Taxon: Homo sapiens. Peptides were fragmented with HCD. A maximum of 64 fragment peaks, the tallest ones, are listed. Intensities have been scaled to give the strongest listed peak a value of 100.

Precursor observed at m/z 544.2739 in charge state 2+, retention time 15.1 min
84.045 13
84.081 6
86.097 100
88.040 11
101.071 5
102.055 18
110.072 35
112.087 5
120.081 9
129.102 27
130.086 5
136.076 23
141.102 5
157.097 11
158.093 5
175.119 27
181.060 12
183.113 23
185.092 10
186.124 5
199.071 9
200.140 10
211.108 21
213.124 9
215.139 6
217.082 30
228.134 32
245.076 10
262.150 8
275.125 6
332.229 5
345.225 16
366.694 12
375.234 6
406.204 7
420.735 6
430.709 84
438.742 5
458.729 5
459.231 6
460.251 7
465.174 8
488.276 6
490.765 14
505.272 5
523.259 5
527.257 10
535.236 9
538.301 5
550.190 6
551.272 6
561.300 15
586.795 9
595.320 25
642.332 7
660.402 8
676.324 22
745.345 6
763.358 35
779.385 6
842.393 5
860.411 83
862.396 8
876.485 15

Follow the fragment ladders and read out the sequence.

The precursor's neutral mass is 1086.533 Da, given m/z 544.2739 and charge 2+.

Take water plus a proton (19.018) as the start and read the y series from the C-terminus:
y1 175.119: +156.101 = R
y3 345.225: +170.106 = a gap, perhaps A + V, or G + L/I
y4 460.251: +115.026 = D
y5 561.300: +101.049 = T
y6 676.324: +115.024 = D
y7 763.358: +87.034 = S
y8 860.411: +97.053 = P
Intact peptide (MH+) less the final y ion: 227.13 = a gap, perhaps A + R, or L/I + N, or Q + V

Partial sequence: [gap 227.13]PSDTD[gap 170.106]R.

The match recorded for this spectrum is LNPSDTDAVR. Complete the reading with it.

LN accounts for the 227.13 gap (calc. 227.127).
AV accounts for the 170.106 gap (calc. 170.106).
Total: 1086.531 Da calculated, 1086.533 Da from the precursor.

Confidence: 99%
Assignments:
* 86.097 = L/I immonium
* 430.709 = y8++
* 860.411 = y8
* 763.358 = y7
* 228.134 = b2
* 217.082 = internal-DT
* 175.119 = y1
* 676.324 = y6
* 211.108 = b2-NH3
* 345.225 = y3
* 561.300 = y5
* 88.040 = D immonium
* 157.097 = internal-PS-CO
* 185.092 = internal-PS
* 200.140 = a2
* 199.071 = internal-DT-H2O
* 460.251 = y4
* 745.345 = y7-H2O
* 112.087 = R-NH3 immonium
* 158.093 = y1-NH3
* 842.393 = y8-H2O